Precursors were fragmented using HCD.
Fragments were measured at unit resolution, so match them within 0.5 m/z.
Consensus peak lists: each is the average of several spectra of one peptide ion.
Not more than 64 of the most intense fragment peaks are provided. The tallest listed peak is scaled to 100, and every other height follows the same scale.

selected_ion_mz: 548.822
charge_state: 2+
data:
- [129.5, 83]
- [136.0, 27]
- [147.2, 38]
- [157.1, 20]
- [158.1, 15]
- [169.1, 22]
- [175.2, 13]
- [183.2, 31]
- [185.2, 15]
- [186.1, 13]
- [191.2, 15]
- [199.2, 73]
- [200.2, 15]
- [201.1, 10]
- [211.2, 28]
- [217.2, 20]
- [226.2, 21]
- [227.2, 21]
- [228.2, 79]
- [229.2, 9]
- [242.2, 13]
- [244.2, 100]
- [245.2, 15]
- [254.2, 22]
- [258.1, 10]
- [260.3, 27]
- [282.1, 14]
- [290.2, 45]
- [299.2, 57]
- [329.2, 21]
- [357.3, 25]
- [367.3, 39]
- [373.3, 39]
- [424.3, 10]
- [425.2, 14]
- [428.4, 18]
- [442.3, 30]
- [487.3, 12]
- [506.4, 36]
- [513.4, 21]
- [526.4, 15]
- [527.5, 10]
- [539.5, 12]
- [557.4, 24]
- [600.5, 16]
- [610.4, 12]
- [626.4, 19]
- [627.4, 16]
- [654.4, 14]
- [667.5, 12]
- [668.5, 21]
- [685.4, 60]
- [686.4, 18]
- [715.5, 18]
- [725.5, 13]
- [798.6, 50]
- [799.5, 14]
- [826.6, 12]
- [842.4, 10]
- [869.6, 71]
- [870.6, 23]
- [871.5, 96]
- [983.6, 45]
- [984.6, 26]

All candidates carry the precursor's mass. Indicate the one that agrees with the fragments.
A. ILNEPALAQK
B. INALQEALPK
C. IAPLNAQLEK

Option B, INALQEALPK.

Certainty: confident
Fragment matches: 244.2 -> y2, 228.2 -> b2, 869.6 -> y8, 685.4 -> y6, 299.2 -> b3, 798.6 -> y7, 983.6 -> y9, 147.2 -> y1, 211.2 -> b2-NH3, 984.6 -> y9 isotope, 357.3 -> y3, 557.4 -> y5, 870.6 -> y8 isotope, 227.2 -> y2-NH3, 226.2 -> y2-H2O, 428.4 -> y4, 686.4 -> y6 isotope, 799.5 -> y7 isotope, 282.1 -> b3-NH3